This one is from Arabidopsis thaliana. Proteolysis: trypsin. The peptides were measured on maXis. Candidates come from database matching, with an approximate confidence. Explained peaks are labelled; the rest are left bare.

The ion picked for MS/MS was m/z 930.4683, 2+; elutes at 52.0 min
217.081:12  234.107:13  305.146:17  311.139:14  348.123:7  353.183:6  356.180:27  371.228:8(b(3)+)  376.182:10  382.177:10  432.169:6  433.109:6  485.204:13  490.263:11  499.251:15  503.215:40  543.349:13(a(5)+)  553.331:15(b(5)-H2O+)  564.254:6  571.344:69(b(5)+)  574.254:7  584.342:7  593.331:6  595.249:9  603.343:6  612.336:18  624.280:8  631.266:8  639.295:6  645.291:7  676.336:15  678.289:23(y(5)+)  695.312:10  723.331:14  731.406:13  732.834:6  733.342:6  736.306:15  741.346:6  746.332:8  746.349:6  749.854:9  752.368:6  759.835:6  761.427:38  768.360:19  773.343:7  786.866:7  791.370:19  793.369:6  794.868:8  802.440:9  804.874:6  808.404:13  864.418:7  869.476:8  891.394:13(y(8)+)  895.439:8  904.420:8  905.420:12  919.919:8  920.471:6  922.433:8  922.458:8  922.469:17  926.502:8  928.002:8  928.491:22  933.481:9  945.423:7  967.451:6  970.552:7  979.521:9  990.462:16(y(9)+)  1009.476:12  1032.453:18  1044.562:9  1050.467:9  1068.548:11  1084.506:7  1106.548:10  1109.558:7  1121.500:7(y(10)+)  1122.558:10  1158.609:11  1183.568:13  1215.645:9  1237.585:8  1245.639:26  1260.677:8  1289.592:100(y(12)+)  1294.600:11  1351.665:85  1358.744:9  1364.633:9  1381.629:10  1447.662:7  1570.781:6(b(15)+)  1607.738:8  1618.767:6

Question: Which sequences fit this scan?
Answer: KLESLPAMVGGVWSDDR
Assignment confidence: 99%
Apparently also in the isolation window: YFANQALNSIDGSTAAQS (2+, m/z 929.43): y(2)+ 234.107, y(3)+ 305.146, b(2)+ 311.139, y(4)+ 376.182, b(3)+ 382.177, b(5)+ 624.280, b(6)+ 695.312, y(8)+ 736.306, b(9)+ 1009.476, y(11)+ 1050.467, b(10)+ 1122.558, b(11)+ 1237.585, b(12)+ 1294.600, b(13)+ 1381.629